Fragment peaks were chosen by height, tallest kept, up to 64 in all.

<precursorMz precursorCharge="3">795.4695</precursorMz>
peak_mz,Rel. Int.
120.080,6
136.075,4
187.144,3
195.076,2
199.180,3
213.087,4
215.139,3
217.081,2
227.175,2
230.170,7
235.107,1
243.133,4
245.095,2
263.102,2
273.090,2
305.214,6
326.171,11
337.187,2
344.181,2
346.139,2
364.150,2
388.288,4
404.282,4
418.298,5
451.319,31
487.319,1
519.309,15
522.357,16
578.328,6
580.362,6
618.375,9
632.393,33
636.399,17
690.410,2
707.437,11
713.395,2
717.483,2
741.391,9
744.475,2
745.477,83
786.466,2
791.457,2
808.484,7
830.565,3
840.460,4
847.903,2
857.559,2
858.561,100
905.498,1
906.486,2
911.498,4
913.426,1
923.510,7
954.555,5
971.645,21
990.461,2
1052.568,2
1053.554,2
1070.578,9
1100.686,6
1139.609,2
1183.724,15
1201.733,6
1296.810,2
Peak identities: 451.319 [y1+ +K[+304.2071]] | 522.357 [y2+ +A] | 636.399 [y3+ +N] | 707.437 [y4+ +A] | 808.484 [y5+ +T] | 923.510 [y6+ +D] | 1070.578 [y7+ +F] | 404.282 [b1+ +[+304.2071]-V] | 519.309 [b2+ +D] | 632.393 [b3+ +I] | 745.477 [b4+ +L] | 858.561 [b5+ +L] | 971.645 [b6+ +I] | 1100.686 [b7+ +E] | 1201.733 [b8+ +T] | 690.410 [y4-NH3+] | 791.457 [y5-NH3+] | 905.498 [y6-H2O+] | 906.486 [y6-NH3+] | 1052.568 [y7-H2O+] | 1053.554 [y7-NH3+] | 1183.724 [b8-H2O+] | 1296.810 [b9-H2O+] | 717.483 [a4+] | 830.565 [a5+] | 187.144 [TI-CO internal] | 199.180 [IL-CO internal] | 215.139 [TI internal] | 217.081 [DT internal] | 227.175 [IL internal] | 235.107 [FD-CO internal] | 243.133 [IE internal] | 263.102 [FD internal] | 326.171 [IET-H2O internal] | 344.181 [IET internal] | 346.139 [FDT-H2O internal] | 364.150 [FDT internal] | 120.080 [imm(F)] | 305.214 [intact tag]
Proposed peptides:
1) [+304.2071]-VDILLIETIFDTANAK[+304.2071] (near certain, 99%)
Modified residues: a TMTpro tag on the N-terminus and a TMTpro tag on K16; Elemental formula: C97[13C]14H184N20[15N]4O32; Calculated monoisotopic mass: 2383.3860 Da; Intensity explained: 83%; Bonds covered: 15 of 15; Order not fixed by the main ion series: none

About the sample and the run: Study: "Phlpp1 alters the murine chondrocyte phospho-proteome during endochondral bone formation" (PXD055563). The sample analysed here came from Mus musculus. Sample conditions: material: chondrocytes; extract: total protein (unenriched); fraction: 05. enzyme=trypsin. For these measurements the instrument was Orbitrap Fusion Lumos.